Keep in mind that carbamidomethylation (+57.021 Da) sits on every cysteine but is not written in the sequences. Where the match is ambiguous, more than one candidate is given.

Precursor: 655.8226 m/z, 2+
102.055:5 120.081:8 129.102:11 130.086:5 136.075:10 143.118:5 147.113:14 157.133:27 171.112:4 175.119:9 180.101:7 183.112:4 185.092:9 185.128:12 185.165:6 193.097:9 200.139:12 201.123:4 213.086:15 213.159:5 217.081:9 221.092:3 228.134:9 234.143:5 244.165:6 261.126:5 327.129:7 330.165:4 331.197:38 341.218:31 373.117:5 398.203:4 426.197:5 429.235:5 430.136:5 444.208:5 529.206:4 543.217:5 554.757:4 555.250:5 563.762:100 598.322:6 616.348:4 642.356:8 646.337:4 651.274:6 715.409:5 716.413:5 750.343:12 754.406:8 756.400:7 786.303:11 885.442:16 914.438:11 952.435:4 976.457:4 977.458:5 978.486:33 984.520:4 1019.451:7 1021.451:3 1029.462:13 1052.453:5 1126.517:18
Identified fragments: 147.11: y1+ +K; 244.17: y2+ +P; 341.22: y3+ +P; 598.32: y5+ +QE; 754.41: y7+ +GV; 914.44: y8+ +C; 1029.46: y9+ +D; 1126.52: y10+ +P; 563.76: y10++; 185.13: b2+ +AL; 129.10: y1-H2O+; 130.09: y1-NH3+; 554.76: y10-H2O++; 555.25: y10-NH3++; 157.13: a2+; 185.09: int PD-CO; 200.14: int VQ-CO; 213.09: int PD; 228.13: int VQ; 373.12: int PDC; 430.14: int PDCG; 529.21: int PDCGV; 102.06: immonium E
Assignment: ALPDCGVQEPPK
Est. probability: 99%
Close rivals: none close
Chemical formula: C56H91N15O19S
Calculated monoisotopic mass: 1309.6336 Da
Precursor error: -2.3 ppm
Matched intensity: 52%
Bonds covered: 8 of 11
From protein: Cyclin-A1 (CCNA1, P78396)
Neutral mass: 1309.631 Da
Residues the ladder does not order: A1-L2, G6-V7, Q8-E9

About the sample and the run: Biological source: Homo sapiens. The sample: material: primary fallopian tube epithelial cells. The proteins had been digested by trypsin. Fragmentation was carried out by HCD.